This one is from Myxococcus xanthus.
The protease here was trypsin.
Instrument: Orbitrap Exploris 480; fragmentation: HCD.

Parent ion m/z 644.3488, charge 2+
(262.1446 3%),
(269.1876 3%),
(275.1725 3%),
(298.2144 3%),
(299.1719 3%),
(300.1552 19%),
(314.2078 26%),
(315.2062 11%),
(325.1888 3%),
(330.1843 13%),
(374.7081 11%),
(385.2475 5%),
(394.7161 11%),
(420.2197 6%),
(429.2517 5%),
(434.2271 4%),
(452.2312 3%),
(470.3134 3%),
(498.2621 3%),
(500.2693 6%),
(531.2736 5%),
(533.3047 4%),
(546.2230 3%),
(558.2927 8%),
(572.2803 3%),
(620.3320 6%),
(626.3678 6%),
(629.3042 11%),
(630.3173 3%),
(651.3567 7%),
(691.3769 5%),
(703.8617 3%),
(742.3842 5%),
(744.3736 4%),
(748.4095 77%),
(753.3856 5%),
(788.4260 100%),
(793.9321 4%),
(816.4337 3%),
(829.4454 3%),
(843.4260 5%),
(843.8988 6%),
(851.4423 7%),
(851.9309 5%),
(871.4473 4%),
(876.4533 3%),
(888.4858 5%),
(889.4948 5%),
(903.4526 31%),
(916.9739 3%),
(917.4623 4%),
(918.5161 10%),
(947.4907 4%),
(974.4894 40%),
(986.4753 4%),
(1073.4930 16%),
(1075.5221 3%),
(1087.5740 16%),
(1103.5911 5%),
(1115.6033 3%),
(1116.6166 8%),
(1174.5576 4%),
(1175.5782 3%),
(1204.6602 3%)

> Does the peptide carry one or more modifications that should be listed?
No.

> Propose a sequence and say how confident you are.
  SLLADPASLGTSR, probability 99%

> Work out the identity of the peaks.
420.2197 (y4), 533.3047 (y5 +L), 620.3320 (y6 +S), 691.3769 (y7 +A), 788.4260 (y8 +P), 394.7161 (y8²⁺), 903.4526 (y9 +D), 452.2312 (y9²⁺), 974.4894 (y10 +A), 1087.5740 (y11 +L), 314.2078 (b3 +SLL), 385.2475 (b4 +A), 500.2693 (b5 +D), 298.2144 (int(LLA)), 300.1552 (int(LAD))
Likely co-fragmented peptide: VMVVVSDTGQGIPPEHLR, charge 3, m/z 645.34; its peaks: 330.1843 (b3), 429.2517 (b4), 651.3567 (y5), 748.4095 (y6), 918.5161 (y8), 1103.5911 (y10)